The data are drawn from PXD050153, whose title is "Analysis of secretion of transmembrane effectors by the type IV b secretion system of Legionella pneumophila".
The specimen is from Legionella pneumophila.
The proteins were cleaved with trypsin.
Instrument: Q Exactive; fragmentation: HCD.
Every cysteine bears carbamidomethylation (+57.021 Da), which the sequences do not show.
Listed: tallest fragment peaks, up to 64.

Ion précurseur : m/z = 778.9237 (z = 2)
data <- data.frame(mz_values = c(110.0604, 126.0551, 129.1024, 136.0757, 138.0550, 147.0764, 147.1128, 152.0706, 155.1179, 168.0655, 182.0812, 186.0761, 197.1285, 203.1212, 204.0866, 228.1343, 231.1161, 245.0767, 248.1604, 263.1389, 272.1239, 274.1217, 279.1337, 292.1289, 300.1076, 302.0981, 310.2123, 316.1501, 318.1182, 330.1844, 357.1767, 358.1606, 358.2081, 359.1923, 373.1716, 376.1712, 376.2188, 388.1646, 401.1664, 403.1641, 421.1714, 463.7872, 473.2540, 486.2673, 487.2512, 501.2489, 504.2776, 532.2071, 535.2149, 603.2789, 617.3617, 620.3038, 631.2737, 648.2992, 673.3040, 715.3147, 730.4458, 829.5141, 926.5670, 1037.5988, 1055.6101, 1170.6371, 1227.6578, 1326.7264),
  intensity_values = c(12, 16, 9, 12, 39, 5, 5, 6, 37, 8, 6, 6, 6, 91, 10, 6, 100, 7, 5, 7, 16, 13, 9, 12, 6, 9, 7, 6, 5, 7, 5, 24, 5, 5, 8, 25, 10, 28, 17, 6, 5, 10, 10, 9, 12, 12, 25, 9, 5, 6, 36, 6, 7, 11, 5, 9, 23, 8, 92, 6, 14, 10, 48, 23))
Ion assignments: 147.1128 is y1 +K | 248.1604 is y2 +T | 376.2188 is y3 +Q | 504.2776 is y4 +Q | 617.3617 is y5 +I | 730.4458 is y6 +I | 829.5141 is y7 +V | 926.5670 is y8 +P | 463.7872 is y8++ | 1055.6101 is y9 +E | 1170.6371 is y10 +D | 1227.6578 is y11 +G | 1326.7264 is y12 +V | 231.1161 is b2 +VM | 330.1844 is b3 +V | 631.2737 is b6 +GDE | 129.1024 is y1-H2O | 358.2081 is y3-H2O | 359.1923 is y3-NH3 | 486.2673 is y4-H2O | 487.2512 is y4-NH3 | 1037.5988 is y9-H2O | 203.1212 is a2 | 603.2789 is a6 | 197.1285 is PV internal | 245.0767 is DE internal | 272.1239 is VGD internal | 302.0981 is GDE internal | 310.2123 is PVI internal | 401.1664 is VGDE internal | 403.1641 is MVGD internal
Interpretation: VMVGDEPVIIQQTK [very strong]
PTMs: none; Chemical formula: C68H117N17O22S; Theoretical neutral mass: 1555.8280 Da; Mass error: +3.1 ppm; Intensity explained: 62%; Backbone bonds with an ion: 12 of 13; Residues the ladder does not order: V1-M2